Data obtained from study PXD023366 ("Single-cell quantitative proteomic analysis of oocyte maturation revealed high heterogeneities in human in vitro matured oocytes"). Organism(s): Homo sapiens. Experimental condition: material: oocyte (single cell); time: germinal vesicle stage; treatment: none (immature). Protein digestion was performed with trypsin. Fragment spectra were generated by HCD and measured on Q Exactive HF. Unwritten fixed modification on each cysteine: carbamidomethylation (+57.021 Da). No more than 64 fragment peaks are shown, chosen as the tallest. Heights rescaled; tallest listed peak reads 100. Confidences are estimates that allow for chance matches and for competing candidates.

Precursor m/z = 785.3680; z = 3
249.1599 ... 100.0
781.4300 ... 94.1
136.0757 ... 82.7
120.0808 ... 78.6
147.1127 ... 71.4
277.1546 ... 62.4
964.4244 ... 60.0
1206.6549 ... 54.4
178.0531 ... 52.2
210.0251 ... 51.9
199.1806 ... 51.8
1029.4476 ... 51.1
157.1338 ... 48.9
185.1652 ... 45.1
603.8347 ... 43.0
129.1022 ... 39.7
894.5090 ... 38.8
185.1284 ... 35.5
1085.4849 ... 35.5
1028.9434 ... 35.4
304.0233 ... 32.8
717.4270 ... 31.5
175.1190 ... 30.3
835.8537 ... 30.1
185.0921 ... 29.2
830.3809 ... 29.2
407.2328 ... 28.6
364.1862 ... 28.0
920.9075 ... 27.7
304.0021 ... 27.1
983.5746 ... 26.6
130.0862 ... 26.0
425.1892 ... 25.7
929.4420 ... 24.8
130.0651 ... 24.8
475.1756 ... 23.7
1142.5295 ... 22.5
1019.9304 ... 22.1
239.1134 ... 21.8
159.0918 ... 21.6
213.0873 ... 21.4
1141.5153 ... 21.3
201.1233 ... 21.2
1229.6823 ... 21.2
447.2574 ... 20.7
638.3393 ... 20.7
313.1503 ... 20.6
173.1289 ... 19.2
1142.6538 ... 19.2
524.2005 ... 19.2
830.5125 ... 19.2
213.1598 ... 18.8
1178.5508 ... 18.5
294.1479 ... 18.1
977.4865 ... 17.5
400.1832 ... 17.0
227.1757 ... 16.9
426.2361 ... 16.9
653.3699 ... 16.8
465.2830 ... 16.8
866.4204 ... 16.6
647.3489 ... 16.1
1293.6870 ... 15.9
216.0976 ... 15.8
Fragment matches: 120.0808 [imm F], 136.0757 [imm Y], 157.1338 [a2], 175.1190 [y1], 185.1284 [b2], 830.3809 [y7], 835.8537 [y15++], 920.9075 [y17++], 929.4420 [y8], 964.4244 [y18++], 1019.9304 [y19-H2O++], 1028.9434 [y19++], 1029.4476 [y19++ isotope], 1085.4849 [y20++], 1141.5153 [y10]
Candidate sequences:
1. ALIESGLGTDFSPDVGYNGYTR with a sodium ion in place of a proton (+21.982 Da) (unlocalised) 0.40
Neutral mass: 2353.082 Da